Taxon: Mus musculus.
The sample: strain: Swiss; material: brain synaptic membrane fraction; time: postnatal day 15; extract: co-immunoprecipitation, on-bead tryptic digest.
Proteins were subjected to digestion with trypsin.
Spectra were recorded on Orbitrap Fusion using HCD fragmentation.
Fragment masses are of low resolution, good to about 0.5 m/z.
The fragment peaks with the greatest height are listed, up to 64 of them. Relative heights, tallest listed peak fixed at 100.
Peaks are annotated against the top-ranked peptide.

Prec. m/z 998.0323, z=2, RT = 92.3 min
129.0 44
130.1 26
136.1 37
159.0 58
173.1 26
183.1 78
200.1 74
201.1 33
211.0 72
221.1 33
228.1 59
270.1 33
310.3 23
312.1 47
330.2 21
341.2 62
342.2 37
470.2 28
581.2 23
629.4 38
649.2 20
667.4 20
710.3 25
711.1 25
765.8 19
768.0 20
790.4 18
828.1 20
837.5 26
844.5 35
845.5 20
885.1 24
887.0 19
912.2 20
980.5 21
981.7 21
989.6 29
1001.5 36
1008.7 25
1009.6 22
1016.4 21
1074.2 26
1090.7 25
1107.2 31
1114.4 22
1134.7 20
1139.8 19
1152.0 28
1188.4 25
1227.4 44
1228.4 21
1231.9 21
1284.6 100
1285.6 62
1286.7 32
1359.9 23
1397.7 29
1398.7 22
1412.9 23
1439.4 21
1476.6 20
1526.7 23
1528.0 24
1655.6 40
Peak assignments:
710.3 → y5
1001.5 → y7 +YQ
1114.4 → y8 +L
1227.4 → y9 +L
1284.6 → y10 +G
1397.7 → y11 +I
828.1 → y13++ +EQ
228.1 → b2 +NL
341.2 → b3 +I
470.2 → b4 +E
129.0 → y1-H2O
211.0 → b2-NH3
200.1 → a2
581.2 → y4 or b5-NH3
136.1 → immonium Y
1228.4 → y9 13C
1398.7 → y11 13C
Match: NLIEQIGLLYQEYRDK
Estimated confidence: almost certain
Formula: C90H143N23O28
Monoisotopic mass: 1994.0473 Da
Mass error: +1.4 ppm
Share of listed intensity explained: 35%
Bond coverage: 9 of 15
Observed mass: 1994.050 Da
Order taken from the database: N1-L2, Y10-Q11, E12-K16